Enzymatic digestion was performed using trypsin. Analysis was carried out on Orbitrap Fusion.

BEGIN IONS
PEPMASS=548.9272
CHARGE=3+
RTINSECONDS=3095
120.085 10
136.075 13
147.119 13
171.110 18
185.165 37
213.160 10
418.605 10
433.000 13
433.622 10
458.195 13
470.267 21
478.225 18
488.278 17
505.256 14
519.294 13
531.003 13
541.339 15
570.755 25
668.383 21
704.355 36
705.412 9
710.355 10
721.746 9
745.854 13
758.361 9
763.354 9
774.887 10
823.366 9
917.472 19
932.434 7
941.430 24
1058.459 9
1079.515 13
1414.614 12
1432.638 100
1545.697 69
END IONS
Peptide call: VLYEIEGVSEELAR with a calcium ion in place of two protons (+37.947 Da); the site is not settled (40%)
Precursor neutral mass: 1643.760 Da
Peak identities: 136.075 immonium Y, 185.165 a2, 213.160 b2, 470.267 y4-H2O, 488.278 y4, 505.256 b4, 570.755 y10++, 704.355 y6, 941.430 b8, 1414.614 y12-H2O, 1432.638 y12, 1545.697 y13